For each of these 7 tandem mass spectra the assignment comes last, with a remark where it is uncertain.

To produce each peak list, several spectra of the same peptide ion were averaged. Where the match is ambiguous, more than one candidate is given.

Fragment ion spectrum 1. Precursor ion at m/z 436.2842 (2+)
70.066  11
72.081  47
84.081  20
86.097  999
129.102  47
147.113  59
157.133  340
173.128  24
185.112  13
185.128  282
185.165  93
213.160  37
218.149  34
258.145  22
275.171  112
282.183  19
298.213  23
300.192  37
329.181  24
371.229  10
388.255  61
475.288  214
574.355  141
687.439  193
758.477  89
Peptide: LAIVSLGAK [50%]; alternatively LALVSLGAK [50%]
Mass alone cannot separate the I and L versions.
Identified fragments (first sequence):
70.066  11 (?)
72.081  47 (imm V)
84.081  20 (imm K-NH3)
86.097  999 (imm L/I)
129.102  47 (y1-H2O)
147.113  59 (y1)
157.133  340 (a2)
173.128  24 (?)
185.112  13 (?)
185.128  282 (b2)
185.165  93 (internal IV-CO)
213.160  37 (internal IV)
218.149  34 (y2)
258.145  22 (y3-NH3)
275.171  112 (y3)
282.183  19 (internal IVS-H2O)
298.213  23 (b3)
300.192  37 (internal IVS)
329.181  24 (internal SLGA)
371.229  10 (y4-NH3)
388.255  61 (y4)
475.288  214 (y5)
574.355  141 (y6)
687.439  193 (y7)
758.477  89 (y8)

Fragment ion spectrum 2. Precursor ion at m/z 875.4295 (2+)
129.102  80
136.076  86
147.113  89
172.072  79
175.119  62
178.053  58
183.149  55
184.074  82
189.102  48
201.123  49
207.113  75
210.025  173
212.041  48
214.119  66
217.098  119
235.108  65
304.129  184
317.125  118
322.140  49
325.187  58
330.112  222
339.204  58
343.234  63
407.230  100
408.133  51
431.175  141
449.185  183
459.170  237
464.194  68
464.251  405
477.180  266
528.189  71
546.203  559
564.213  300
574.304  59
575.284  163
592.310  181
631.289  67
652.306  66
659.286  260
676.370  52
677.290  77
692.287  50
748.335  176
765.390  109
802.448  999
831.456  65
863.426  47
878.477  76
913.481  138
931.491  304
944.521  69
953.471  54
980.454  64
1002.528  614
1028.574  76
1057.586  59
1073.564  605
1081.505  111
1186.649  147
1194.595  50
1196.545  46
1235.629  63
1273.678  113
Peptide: Q(pyro)MSFSLAAEPIQGPYK [99%]
Identified fragments:
129.102  80 (y1-H2O)
136.076  86 (imm Y)
147.113  89 (y1)
172.072  79 (?)
175.119  62 (?)
178.053  58 (?)
183.149  55 (?)
184.074  82 (?)
189.102  48 (?)
201.123  49 (internal SL)
207.113  75 (internal SF-CO)
210.025  173 (?)
212.041  48 (?)
214.119  66 (?)
217.098  119 (internal SF-H2O)
235.108  65 (internal SF)
304.129  184 (internal SFS-H2O)
317.125  118 (?)
322.140  49 (internal SFS)
325.187  58 (?)
330.112  222 (b3)
339.204  58 (internal PIQ)
343.234  63 (?)
407.230  100 (y3)
408.133  51 (?)
431.175  141 (?)
449.185  183 (a4)
459.170  237 (b4-H2O)
464.194  68 (?)
464.251  405 (y4)
477.180  266 (b4)
528.189  71 (?)
546.203  559 (b5-H2O)
564.213  300 (b5)
574.304  59 (?)
575.284  163 (y5-NH3)
592.310  181 (y5)
631.289  67 (?)
652.306  66 (?)
659.286  260 (b6-H2O)
676.370  52 (?)
677.290  77 (?)
692.287  50 (?)
748.335  176 (b7)
765.390  109 (?)
802.448  999 (y7)
831.456  65 (?)
863.426  47 (?)
878.477  76 (?)
913.481  138 (y8-H2O)
931.491  304 (y8)
944.521  69 (?)
953.471  54 (?)
980.454  64 (?)
1002.528  614 (y9)
1028.574  76 (?)
1057.586  59 (?)
1073.564  605 (y10)
1081.505  111 (?)
1186.649  147 (y11)
1194.595  50 (?)
1196.545  46 (?)
1235.629  63 (?)
1273.678  113 (y12)

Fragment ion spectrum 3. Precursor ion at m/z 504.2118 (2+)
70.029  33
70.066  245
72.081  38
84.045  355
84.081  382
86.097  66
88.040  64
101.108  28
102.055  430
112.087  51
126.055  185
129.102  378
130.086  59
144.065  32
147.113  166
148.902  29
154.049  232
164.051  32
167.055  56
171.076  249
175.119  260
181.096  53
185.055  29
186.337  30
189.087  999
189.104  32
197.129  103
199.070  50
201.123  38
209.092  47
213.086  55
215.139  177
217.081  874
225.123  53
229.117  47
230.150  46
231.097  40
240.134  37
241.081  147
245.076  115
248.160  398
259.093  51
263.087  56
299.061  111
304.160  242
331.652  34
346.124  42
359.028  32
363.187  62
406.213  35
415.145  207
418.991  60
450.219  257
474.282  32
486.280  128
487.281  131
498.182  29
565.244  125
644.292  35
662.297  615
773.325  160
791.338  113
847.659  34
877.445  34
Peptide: SEEPDSDTK [99%]
Identified fragments:
70.029  33 (?)
70.066  245 (imm P)
72.081  38 (?)
84.045  355 (imm E-H2O)
84.081  382 (imm K-NH3)
86.097  66 (?)
88.040  64 (imm D)
101.108  28 (imm K)
102.055  430 (imm E)
112.087  51 (?)
126.055  185 (?)
129.102  378 (y1-H2O)
130.086  59 (y1-NH3)
144.065  32 (?)
147.113  166 (y1)
148.902  29 (?)
154.049  232 (?)
164.051  32 (?)
167.055  56 (?)
171.076  249 (?)
175.119  260 (?)
181.096  53 (?)
185.055  29 (?)
186.337  30 (?)
189.087  999 (a2)
189.104  32 (?)
197.129  103 (?)
199.070  50 (b2-H2O)
201.123  38 (?)
209.092  47 (?)
213.086  55 (internal PD)
215.139  177 (?)
217.081  874 (b2)
225.123  53 (?)
229.117  47 (?)
230.150  46 (y2-H2O)
231.097  40 (internal EE-CO)
240.134  37 (?)
241.081  147 (internal EE-H2O)
245.076  115 (?)
248.160  398 (y2)
259.093  51 (internal EE)
263.087  56 (?)
299.061  111 (?)
304.160  242 (?)
331.652  34 (y6(2+))
346.124  42 (b3)
359.028  32 (?)
363.187  62 (y3)
406.213  35 (?)
415.145  207 (internal PDSD)
418.991  60 (?)
450.219  257 (y4)
474.282  32 (?)
486.280  128 (?)
487.281  131 (?)
498.182  29 (?)
565.244  125 (y5)
644.292  35 (y6-H2O)
662.297  615 (y6)
773.325  160 (y7-H2O)
791.338  113 (y7)
847.659  34 (?)
877.445  34 (?)

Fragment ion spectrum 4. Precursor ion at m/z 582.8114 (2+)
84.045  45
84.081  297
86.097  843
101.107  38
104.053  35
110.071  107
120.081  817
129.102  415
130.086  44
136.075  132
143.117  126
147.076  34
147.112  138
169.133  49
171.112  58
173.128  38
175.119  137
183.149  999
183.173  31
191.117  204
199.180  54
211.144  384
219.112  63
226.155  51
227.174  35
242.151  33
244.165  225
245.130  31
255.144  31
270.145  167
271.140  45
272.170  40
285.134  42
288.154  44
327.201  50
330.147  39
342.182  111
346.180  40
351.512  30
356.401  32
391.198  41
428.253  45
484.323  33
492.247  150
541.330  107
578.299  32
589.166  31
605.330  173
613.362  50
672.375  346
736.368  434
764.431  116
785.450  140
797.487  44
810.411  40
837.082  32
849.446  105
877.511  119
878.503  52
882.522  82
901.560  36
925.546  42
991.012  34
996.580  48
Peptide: FAPIMITM(ox)PK [99%]
Identified fragments:
84.045  45 (?)
84.081  297 (imm K-NH3)
86.097  843 (imm L/I)
101.107  38 (imm K)
104.053  35 (imm M)
110.071  107 (?)
120.081  817 (imm F)
129.102  415 (y1-H2O)
130.086  44 (y1-NH3)
136.075  132 (?)
143.117  126 (?)
147.076  34 (?)
147.112  138 (y1)
169.133  49 (?)
171.112  58 (?)
173.128  38 (?)
175.119  137 (?)
183.149  999 (?)
183.173  31 (?)
191.117  204 (a2)
199.180  54 (?)
211.144  384 (?)
219.112  63 (b2)
226.155  51 (y2-H2O)
227.174  35 (?)
242.151  33 (?)
244.165  225 (y2)
245.130  31 (?)
255.144  31 (?)
270.145  167 (?)
271.140  45 (?)
272.170  40 (?)
285.134  42 (?)
288.154  44 (?)
327.201  50 (y3-CH4SO)
330.147  39 (?)
342.182  111 (internal PIM)
346.180  40 (internal MIT)
351.512  30 (?)
356.401  32 (?)
391.198  41 (y3)
428.253  45 (y4-CH4SO)
484.323  33 (?)
492.247  150 (y4)
541.330  107 (y5-CH4SO)
578.299  32 (?)
589.166  31 (?)
605.330  173 (y5)
613.362  50 (?)
672.375  346 (y6-CH4SO)
736.368  434 (y6)
764.431  116 (?)
785.450  140 (y7-CH4SO)
797.487  44 (?)
810.411  40 (?)
837.082  32 (?)
849.446  105 (y7)
877.511  119 (?)
878.503  52 (?)
882.522  82 (?)
901.560  36 (?)
925.546  42 (?)
991.012  34 (?)
996.580  48 (?)

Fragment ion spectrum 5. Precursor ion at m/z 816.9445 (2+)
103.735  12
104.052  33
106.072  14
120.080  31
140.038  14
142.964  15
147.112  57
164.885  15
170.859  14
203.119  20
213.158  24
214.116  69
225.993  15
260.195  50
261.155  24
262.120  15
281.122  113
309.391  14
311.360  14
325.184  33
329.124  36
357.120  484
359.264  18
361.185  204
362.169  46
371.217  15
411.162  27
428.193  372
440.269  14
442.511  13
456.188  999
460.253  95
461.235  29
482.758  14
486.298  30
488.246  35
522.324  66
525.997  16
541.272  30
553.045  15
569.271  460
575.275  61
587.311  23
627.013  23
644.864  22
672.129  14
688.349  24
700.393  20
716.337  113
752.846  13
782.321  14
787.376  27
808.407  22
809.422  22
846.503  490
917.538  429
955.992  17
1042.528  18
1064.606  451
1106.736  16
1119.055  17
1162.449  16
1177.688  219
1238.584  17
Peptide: Q(pyro)NMVLFAPNIYVLK [99%]
Identified fragments:
103.735  12 (?)
104.052  33 (imm M)
106.072  14 (?)
120.080  31 (imm F)
140.038  14 (?)
142.964  15 (?)
147.112  57 (y1)
164.885  15 (?)
170.859  14 (?)
203.119  20 (?)
213.158  24 (internal VL)
214.116  69 (?)
225.993  15 (?)
260.195  50 (y2)
261.155  24 (internal LF)
262.120  15 (?)
281.122  113 (?)
309.391  14 (?)
311.360  14 (?)
325.184  33 (internal PNI)
329.124  36 (a3)
357.120  484 (b3)
359.264  18 (y3)
361.185  204 (?)
362.169  46 (?)
371.217  15 (?)
411.162  27 (?)
428.193  372 (a4)
440.269  14 (?)
442.511  13 (?)
456.188  999 (b4)
460.253  95 (?)
461.235  29 (?)
482.758  14 (?)
486.298  30 (?)
488.246  35 (internal PNIY)
522.324  66 (y4)
525.997  16 (?)
541.272  30 (a5)
553.045  15 (?)
569.271  460 (b5)
575.275  61 (?)
587.311  23 (internal PNIYV)
627.013  23 (?)
644.864  22 (?)
672.129  14 (?)
688.349  24 (a6)
700.393  20 (internal PNIYVL)
716.337  113 (b6)
752.846  13 (?)
782.321  14 (?)
787.376  27 (b7)
808.407  22 (?)
809.422  22 (?)
846.503  490 (y7)
917.538  429 (y8)
955.992  17 (?)
1042.528  18 (?)
1064.606  451 (y9)
1106.736  16 (?)
1119.055  17 (?)
1162.449  16 (?)
1177.688  219 (y10)
1238.584  17 (?)

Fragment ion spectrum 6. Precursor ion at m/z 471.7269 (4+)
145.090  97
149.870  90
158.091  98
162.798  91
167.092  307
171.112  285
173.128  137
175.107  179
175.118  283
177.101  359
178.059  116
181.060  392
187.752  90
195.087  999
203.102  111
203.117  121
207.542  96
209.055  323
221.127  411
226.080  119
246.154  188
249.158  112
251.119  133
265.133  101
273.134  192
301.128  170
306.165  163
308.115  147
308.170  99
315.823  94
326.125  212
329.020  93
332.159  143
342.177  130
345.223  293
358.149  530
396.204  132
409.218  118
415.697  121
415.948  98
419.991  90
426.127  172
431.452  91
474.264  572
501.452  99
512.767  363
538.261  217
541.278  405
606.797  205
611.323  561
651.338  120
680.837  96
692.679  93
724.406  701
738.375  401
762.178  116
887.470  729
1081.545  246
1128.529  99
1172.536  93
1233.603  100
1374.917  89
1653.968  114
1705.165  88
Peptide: E(pyro)NPTTFMGHYLHEVAR [99%]
Identified fragments:
145.090  97 (?)
149.870  90 (?)
158.091  98 (y1-NH3)
162.798  91 (?)
167.092  307 (?)
171.112  285 (?)
173.128  137 (?)
175.107  179 (?)
175.118  283 (y1)
177.101  359 (?)
178.059  116 (?)
181.060  392 (?)
187.752  90 (?)
195.087  999 (?)
203.102  111 (?)
203.117  121 (?)
207.542  96 (?)
209.055  323 (b2-NH3)
221.127  411 (?)
226.080  119 (b2)
246.154  188 (y2)
249.158  112 (?)
251.119  133 (?)
265.133  101 (?)
273.134  192 (?)
301.128  170 (?)
306.165  163 (y5(2+))
308.115  147 (?)
308.170  99 (?)
315.823  94 (?)
326.125  212 (internal MGH)
329.020  93 (?)
332.159  143 (?)
342.177  130 (y8(3+))
345.223  293 (y3)
358.149  530 (internal GHY)
396.204  132 (?)
409.218  118 (?)
415.697  121 (?)
415.948  98 (?)
419.991  90 (?)
426.127  172 (?)
431.452  91 (?)
474.264  572 (y4)
501.452  99 (?)
512.767  363 (y8(2+))
538.261  217 (?)
541.278  405 (y9(2+))
606.797  205 (y10(2+))
611.323  561 (y5)
651.338  120 (?)
680.837  96 (?)
692.679  93 (?)
724.406  701 (y6)
738.375  401 (?)
762.178  116 (?)
887.470  729 (y7)
1081.545  246 (y9)
1128.529  99 (?)
1172.536  93 (?)
1233.603  100 (?)
1374.917  89 (?)
1653.968  114 (?)
1705.165  88 (?)

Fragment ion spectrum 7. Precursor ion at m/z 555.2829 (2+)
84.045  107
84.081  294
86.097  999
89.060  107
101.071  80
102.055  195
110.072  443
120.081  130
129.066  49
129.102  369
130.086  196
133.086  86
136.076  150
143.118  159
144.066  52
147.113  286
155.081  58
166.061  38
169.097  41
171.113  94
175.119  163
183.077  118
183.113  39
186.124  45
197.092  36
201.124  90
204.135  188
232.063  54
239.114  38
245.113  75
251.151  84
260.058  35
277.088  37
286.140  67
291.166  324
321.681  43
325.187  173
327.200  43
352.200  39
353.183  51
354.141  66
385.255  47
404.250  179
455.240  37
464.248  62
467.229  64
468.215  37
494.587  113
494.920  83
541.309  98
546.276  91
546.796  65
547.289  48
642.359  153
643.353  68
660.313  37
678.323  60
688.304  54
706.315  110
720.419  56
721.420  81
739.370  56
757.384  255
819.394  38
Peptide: Q(pyro)AGLDTHLSGK [99%]
Identified fragments:
84.045  107 (a1)
84.081  294 (imm K-NH3)
86.097  999 (imm L/I)
89.060  107 (?)
101.071  80 (internal AG-CO)
102.055  195 (?)
110.072  443 (imm H)
120.081  130 (?)
129.066  49 (internal AG)
129.102  369 (y1-H2O)
130.086  196 (y1-NH3)
133.086  86 (?)
136.076  150 (?)
143.118  159 (internal GL-CO)
144.066  52 (?)
147.113  286 (y1)
155.081  58 (a2)
166.061  38 (?)
169.097  41 (?)
171.113  94 (internal GL)
175.119  163 (?)
183.077  118 (b2)
183.113  39 (internal LS-H2O)
186.124  45 (y2-H2O)
197.092  36 (?)
201.124  90 (internal LS)
204.135  188 (y2)
232.063  54 (?)
239.114  38 (internal TH)
245.113  75 (?)
251.151  84 (internal HL)
260.058  35 (?)
277.088  37 (?)
286.140  67 (internal GLD)
291.166  324 (y3)
321.681  43 (y6(2+))
325.187  173 (a4)
327.200  43 (?)
352.200  39 (internal THL)
353.183  51 (b4)
354.141  66 (internal DTH)
385.255  47 (?)
404.250  179 (y4)
455.240  37 (y9-H2O(2+))
464.248  62 (y9(2+))
467.229  64 (internal LDTH)
468.215  37 (b5)
494.587  113 (?)
494.920  83 (?)
541.309  98 (y5)
546.276  91 (p-H2O(2+))
546.796  65 (?)
547.289  48 (?)
642.359  153 (y6)
643.353  68 (y6+i)
660.313  37 (?)
678.323  60 (a7)
688.304  54 (b7-H2O)
706.315  110 (b7)
720.419  56 (?)
721.420  81 (?)
739.370  56 (y7-H2O)
757.384  255 (y7)
819.394  38 (b8)

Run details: The sample comes from Mus musculus. Fragmentation mode: HCD.